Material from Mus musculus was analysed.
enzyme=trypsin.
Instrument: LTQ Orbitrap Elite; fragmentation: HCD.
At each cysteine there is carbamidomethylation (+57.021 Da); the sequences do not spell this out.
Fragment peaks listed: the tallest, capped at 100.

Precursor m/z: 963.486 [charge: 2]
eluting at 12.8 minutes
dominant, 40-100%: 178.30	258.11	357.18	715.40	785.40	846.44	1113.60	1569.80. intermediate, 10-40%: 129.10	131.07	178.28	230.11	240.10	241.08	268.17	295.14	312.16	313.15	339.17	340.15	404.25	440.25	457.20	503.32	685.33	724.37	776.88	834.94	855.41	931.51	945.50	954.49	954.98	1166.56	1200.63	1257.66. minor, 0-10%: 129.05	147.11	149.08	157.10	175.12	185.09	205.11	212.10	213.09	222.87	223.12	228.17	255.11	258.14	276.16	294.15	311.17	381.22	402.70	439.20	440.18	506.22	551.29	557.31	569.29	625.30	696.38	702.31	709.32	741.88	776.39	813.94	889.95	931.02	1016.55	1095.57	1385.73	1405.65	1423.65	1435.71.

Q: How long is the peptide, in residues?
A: Number of residues: 18.

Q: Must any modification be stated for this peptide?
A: None to report.

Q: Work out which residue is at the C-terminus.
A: K, that is, lysine.

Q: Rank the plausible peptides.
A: QEVPSQGSPAVMPDVKEK - 0.99

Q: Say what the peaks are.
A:
| m/z | ion |
|---|---|
| 147.11 | y1 +K |
| 276.16 | y2 +E |
| 404.25 | y3 +K |
| 503.32 | y4 +V |
| 715.40 | y6 +PD |
| 846.44 | y7 +M |
| 1016.55 | y9 +AV |
| 1113.60 | y10 +P |
| 557.31 | y10^2 |
| 1200.63 | y11 +S |
| 1257.66 | y12 +G |
| 1569.80 | y15 +PSQ |
| 785.40 | y15^2 |
| 834.94 | y16^2 +V |
| 258.11 | b2 +QE |
| 357.18 | b3 +V |
| 1423.65 | b14 |
| 129.10 | y1-H2O |
| 776.39 | y15-H2O^2 |
| 776.88 | y15-NH3^2 |
| 240.10 | b2-H2O |
| 241.08 | b2-NH3 |
| 339.17 | b3-H2O |
| 340.15 | b3-NH3 |
| 709.32 | b7-NH3 |
| 1405.65 | b14-H2O |
| 230.11 | a2 |
| 954.98 | p-NH3^2 |
| 157.10 | int PS-CO |
| 185.09 | int PS |
| 213.09 | int PD |
| 228.17 | int VK |
| 268.17 | int PAV |
| 295.14 | int PSQ-H2O |
| 312.16 | int PDV |
| 313.15 | int PSQ |
| 440.25 | int PDVK |
| 457.20 | int PSQGS |
| 569.29 | int PDVKE |

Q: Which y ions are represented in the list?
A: y1, y2, y3, y4, y6, y7, y9, y10, y11, y12, y15 and y16.

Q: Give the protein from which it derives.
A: Tudor domain-containing protein 7 (Tdrd7, Q8K1H1), residues 315 to 332.